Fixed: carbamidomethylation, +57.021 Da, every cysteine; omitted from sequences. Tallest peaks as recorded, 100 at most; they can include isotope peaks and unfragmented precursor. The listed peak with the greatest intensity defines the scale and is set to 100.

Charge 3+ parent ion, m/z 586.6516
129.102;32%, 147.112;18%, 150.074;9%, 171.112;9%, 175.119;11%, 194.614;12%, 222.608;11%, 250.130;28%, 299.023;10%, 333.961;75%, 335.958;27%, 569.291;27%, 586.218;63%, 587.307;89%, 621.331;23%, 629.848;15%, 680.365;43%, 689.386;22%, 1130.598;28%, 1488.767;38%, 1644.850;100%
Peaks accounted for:
- 175.119: y(1)
- 689.386: y(5)
- 1130.598: y(9)
- 629.848: y(10)(2+)
- 680.365: y(11)(2+)
- 1488.767: y(12)
- 1644.850: y(14)
- 171.112: b(2)
- 621.331: y(10)-NH3(2+)
Suggested sequence: IGVETQNEVVKEEKR
How sure: 0.99
PTMs: none
Elemental formula: C74H128N22O27
Precursor error: +0.6 ppm
Share of listed intensity explained: 42%
Backbone bonds with an ion: 8 of 14
Measured neutral mass: 1756.933 Da
Order not fixed by the main ion series: N7-V10, K11-K14

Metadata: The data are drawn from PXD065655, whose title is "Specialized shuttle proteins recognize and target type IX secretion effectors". organism=Flavobacterium johnsoniae. The sample: strain: CJ1827 (streptomycin-resistant derivative of ATCC 17061); material: cell lysate; medium: Casitone Yeast Extract (CYE); extract: anti-GFP co-immunoprecipitation after DSSO cross-linking. Peptides were produced with trypsin as the protease. The measurements were made on Q Exactive Plus. The software merged each recognised isotope cluster into one peak at charge 1.